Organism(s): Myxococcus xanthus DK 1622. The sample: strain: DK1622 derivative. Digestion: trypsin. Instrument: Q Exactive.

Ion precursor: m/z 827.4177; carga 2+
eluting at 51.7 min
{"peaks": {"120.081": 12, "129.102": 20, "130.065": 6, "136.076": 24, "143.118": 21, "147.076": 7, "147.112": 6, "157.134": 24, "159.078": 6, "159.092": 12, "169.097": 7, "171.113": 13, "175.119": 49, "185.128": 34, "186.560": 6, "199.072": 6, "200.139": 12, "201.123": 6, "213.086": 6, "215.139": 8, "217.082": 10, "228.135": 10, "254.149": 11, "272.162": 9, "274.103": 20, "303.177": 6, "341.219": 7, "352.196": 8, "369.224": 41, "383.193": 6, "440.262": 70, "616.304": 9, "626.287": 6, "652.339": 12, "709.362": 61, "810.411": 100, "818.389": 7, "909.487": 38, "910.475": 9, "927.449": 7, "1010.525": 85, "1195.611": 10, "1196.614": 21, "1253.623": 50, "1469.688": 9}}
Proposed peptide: LASEGWTVTGPDAPPR
ID confidence: 0.99
PTMs: none | Molecular formula: C73H112N20O24 | Calculated monoisotopic mass: 1652.8158 Da | Explained intensity: 79% | Backbone bonds with an ion: 12 of 15 | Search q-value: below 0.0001 | Protein match: Conserved domain protein (MXAN_2797, Q1D8K9) | Position in protein: 55-70 | Protein's organism: Myxococcus xanthus | Stretches of unproven order: L1-A2, P11-D12
Peak assignments:
810.411  y8
1010.525  y10
440.262  y4
709.362  y7
1253.623  y12
175.119  y1
369.224  y3
909.487  y9
185.128  b2
157.134  a2
1196.614  y11
274.103  SEG internal
159.092  immonium W
652.339  y6
254.149  b3-18
217.082  SE internal
272.162  b3
1469.688  y14
352.196  y3-17
927.449  b9-18
169.097  AP internal
626.287  b6-18
201.123  TV internal
383.193  b4-18
159.078  AS internal
213.086  PD internal
199.072  SE-18 internal